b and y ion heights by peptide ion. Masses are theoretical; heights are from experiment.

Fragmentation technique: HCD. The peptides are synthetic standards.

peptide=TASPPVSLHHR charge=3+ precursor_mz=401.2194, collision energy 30
BEGIN PEAKS
173.092 <0.47> = b2
175.119 <0.18> = y1
225.122 <0.04> = y3^2
260.124 <0.05> = b3
312.178 <0.15> = y2
325.180 <0.08> = y5^2
374.714 <0.09> = y6^2
423.241 <0.70> = y7^2
449.237 <0.16> = y3
471.767 <0.79> = y8^2
515.283 <0.09> = y9^2
562.321 <0.09> = y4
649.353 <0.50> = y5
748.421 <0.23> = y6
845.474 <1.00> = y7
942.527 <0.02> = y8
END PEAKS

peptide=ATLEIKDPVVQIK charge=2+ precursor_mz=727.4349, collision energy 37
BEGIN PEAKS
147.113 <0.39> = y1
173.092 <0.32> = b2
260.197 <0.35> = y2
286.176 <0.18> = b3
342.226 <0.02> = y6^2
386.216 <0.01> = b7^2
388.255 <0.25> = y3
415.219 <0.61> = b4
434.742 <0.04> = b8^2
463.787 <0.06> = y8^2
484.277 <0.02> = b9^2
487.324 <0.34> = y4
520.329 <0.03> = y9^2
528.303 <0.11> = b5
584.850 <0.01> = y10^2
586.392 <0.04> = y5
641.392 <0.05> = y11^2
654.382 <0.02> = b12^2
656.398 <0.03> = b6
683.445 <1.00> = y6
691.916 <0.01> = y12^2
771.425 <0.32> = b7
798.472 <0.33> = y7
868.477 <0.07> = b8
926.567 <0.32> = y8
967.546 <0.21> = b9
1039.651 <0.15> = y9
1066.614 <0.12> = b10
1168.694 <0.08> = y10
1194.673 <0.04> = b11
1281.778 <0.02> = y11
END PEAKS

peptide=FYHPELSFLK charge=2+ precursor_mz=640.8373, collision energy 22
BEGIN PEAKS
147.113 <0.07> = y1
260.197 <0.01> = y2
311.139 <0.04> = b2
448.198 <0.69> = b3
485.771 <1.00> = y8^2
494.297 <0.01> = y4
567.303 <0.05> = y9^2
607.381 <0.02> = y5
674.293 <0.01> = b5
787.377 <0.01> = b6
833.477 <0.84> = y7
970.536 <0.13> = y8
1021.478 <0.04> = b8
1134.562 <0.08> = b9
END PEAKS

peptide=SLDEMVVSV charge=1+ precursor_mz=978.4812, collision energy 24
BEGIN PEAKS
205.118 <0.02> = y2
316.150 <0.02> = b3
403.255 <0.02> = y4
445.193 <0.09> = b4
534.296 <0.03> = y5
576.233 <0.34> = b5
675.302 <1.00> = b6
774.370 <0.63> = b7
861.402 <0.23> = b8
END PEAKS

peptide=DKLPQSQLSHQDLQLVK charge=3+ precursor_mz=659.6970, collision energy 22
BEGIN PEAKS
244.129 <0.25> = b2
357.213 <0.38> = b3
810.939 <1.00> = y14^2
867.481 <0.25> = y15^2
END PEAKS

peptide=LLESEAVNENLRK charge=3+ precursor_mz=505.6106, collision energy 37
BEGIN PEAKS
147.113 <0.03> = y1
227.175 <0.24> = b2
303.214 <0.08> = y2
356.218 <0.02> = b3
387.217 <0.08> = y6^2
416.298 <0.06> = y3
436.751 <0.09> = y7^2
472.270 <0.14> = y8^2
530.341 <0.21> = y4
536.791 <0.06> = y9^2
572.293 <0.02> = b5
580.307 <0.16> = y10^2
644.828 <0.08> = y11^2
659.383 <0.23> = y5
701.370 <0.03> = y12^2
773.426 <1.00> = y6
872.495 <0.46> = y7
943.532 <0.38> = y8
1072.575 <0.11> = y9
1159.607 <0.15> = y10
1288.649 <0.01> = y11
END PEAKS

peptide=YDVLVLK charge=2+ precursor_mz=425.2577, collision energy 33
BEGIN PEAKS
147.113 <0.56> = y1
260.197 <1.00> = y2
279.098 <0.58> = b2
359.265 <0.56> = y3
378.166 <0.21> = b3
472.349 <0.48> = y4
491.250 <0.06> = b4
571.418 <0.60> = y5
686.445 <0.92> = y6
END PEAKS

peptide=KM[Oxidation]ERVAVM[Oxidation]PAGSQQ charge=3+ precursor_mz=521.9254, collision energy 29
BEGIN PEAKS
147.076 <1.00> = y1
275.135 <0.02> = y2
362.167 <0.02> = y3
415.731 <0.05> = b7^2
489.249 <0.82> = b8^2
537.775 <0.09> = b9^2
561.281 <0.03> = b4
573.294 <0.58> = b10^2
587.278 <0.03> = y6
601.805 <0.65> = b11^2
644.819 <0.12> = y12^2
645.321 <0.55> = b12^2
709.350 <0.37> = b13^2
731.387 <0.05> = b6
830.455 <0.09> = b7
977.491 <0.32> = b8
1289.634 <0.04> = b12
END PEAKS

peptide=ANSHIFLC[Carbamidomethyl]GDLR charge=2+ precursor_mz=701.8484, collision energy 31
BEGIN PEAKS
175.119 <0.13> = y1
186.087 <0.06> = b2
273.119 <0.03> = b3
288.203 <0.87> = y2
410.178 <0.49> = b4
460.251 <0.05> = y4
523.262 <0.29> = b5
565.792 <0.16> = y9^2
609.308 <0.11> = y10^2
620.282 <0.21> = y5
666.330 <0.05> = y11^2
670.331 <0.11> = b6
733.366 <0.25> = y6
783.415 <0.06> = b7
880.435 <1.00> = y7
943.445 <0.02> = b8
993.519 <0.55> = y8
1115.494 <0.12> = b10
1130.578 <0.07> = y9
1217.609 <0.05> = y10
END PEAKS